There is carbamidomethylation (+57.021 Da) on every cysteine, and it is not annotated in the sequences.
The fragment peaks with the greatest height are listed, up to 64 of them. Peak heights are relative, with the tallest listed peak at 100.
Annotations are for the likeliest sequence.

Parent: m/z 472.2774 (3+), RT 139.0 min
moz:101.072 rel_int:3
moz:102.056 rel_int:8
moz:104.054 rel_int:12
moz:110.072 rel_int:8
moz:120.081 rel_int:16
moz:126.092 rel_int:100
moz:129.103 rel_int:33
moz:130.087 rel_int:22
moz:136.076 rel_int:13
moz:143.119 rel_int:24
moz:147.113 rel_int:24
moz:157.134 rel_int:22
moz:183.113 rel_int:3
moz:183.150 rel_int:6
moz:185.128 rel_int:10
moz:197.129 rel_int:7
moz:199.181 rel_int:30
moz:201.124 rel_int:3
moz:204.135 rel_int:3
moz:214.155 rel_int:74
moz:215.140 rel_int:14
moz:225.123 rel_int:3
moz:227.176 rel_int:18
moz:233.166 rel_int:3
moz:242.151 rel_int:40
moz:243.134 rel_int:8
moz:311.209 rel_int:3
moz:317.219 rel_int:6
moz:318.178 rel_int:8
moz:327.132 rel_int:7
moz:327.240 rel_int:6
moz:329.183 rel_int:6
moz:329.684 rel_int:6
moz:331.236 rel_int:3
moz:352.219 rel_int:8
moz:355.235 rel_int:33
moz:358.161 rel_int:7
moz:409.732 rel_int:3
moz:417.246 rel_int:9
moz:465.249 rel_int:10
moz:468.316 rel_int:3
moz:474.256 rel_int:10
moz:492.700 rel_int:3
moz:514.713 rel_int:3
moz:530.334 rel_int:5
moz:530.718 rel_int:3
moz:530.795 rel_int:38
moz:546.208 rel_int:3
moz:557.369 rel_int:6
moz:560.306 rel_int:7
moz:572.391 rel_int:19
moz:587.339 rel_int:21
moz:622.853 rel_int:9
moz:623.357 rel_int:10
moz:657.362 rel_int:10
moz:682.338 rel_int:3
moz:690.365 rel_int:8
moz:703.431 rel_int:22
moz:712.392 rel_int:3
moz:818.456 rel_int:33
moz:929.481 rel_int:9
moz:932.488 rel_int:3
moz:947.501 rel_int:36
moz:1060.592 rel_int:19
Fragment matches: 147.113 is y1 +K, 204.135 is y2 +G, 317.219 is y3 +L, 572.391 is y5 +VR, 703.431 is y6 +M, 352.219 is y6 2+, 818.456 is y7 +D, 409.732 is y7 2+, 947.501 is y8 +E, 474.256 is y8 2+, 1060.592 is y9 +L, 530.795 is y9 2+, 587.339 is y10 2+ +I, 622.853 is y11 2+ +A, 242.151 is b2 +(ac)-KA, 355.235 is b3 +I, 468.316 is b4 +L, 712.392 is b6 +ED, 129.103 is y1-H2O, 130.087 is y1-NH3, 929.481 is y8-H2O, 465.249 is y8-H2O 2+, 225.123 is b2-NH3, 143.119 is a1, 214.155 is a2, 327.240 is a3, 157.134 is AI-CO internal, 185.128 is AI internal, 199.181 is IL-CO internal, 215.140 is LE-CO internal, 227.176 is IL internal, 243.134 is LE internal, 358.161 is LED internal, 102.056 is imm E, 104.054 is imm M, 623.357 is y11 2+ iso1
Possible identities:
- (ac)-KAILEDMVRLGK, probability 0.95
Formula: C62H111N17O18S | Theoretical neutral mass: 1413.8014 Da | Error: +6.4 ppm | Observed mass: 1413.810 Da | Residues whose order the peaks leave open: V8-R9

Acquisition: Taxon: Homo sapiens. Conditions of this sample: method: Q Exactive, LC-MS/MS. The protease here was trypsin. Fragmentation technique: HCD.